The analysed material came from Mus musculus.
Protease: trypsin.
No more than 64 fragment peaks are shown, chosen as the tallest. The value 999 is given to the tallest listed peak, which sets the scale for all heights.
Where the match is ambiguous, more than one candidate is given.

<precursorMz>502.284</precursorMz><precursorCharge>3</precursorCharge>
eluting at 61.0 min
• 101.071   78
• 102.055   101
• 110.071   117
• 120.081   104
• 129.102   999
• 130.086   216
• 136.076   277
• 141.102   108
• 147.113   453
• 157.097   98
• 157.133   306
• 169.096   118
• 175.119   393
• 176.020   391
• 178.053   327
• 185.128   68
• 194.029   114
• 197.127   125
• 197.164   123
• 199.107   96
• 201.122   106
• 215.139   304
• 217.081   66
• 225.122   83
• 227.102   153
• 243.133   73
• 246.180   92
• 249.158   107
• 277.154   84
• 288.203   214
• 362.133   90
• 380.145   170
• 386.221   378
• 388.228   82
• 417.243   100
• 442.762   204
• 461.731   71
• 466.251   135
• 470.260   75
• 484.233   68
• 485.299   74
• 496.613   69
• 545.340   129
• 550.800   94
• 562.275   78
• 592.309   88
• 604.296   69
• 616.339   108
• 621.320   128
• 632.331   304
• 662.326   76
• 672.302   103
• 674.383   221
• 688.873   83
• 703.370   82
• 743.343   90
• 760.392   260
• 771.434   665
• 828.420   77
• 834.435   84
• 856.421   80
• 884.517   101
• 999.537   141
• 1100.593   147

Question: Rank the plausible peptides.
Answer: KIYTDLPEKEIR, 0.99

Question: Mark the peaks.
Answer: 102.055 immonium E; 136.076 immonium Y; 175.119 y1+; 288.203 y2+; 362.133 int. YTD-H2O; 380.145 int. YTD; 386.221 y6++; 417.243 y3+; 442.762 y7++; 545.340 y4+; 550.800 y9++; 604.296 b5-NH3+; 621.320 b5+; 632.331 y10++; 674.383 y5+; 688.873 y11++; 771.434 y6+; 884.517 y7+; 999.537 y8+; 1100.593 y9+

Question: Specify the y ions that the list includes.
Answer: y1, y2, y3, y4, y5, y6, y7, y8, y9, y10 and y11.

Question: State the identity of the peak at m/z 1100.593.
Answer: The annotation at m/z 1100.593 is y9+, which stands for the last 9 residues (TDLPEKEIR), charge 1+.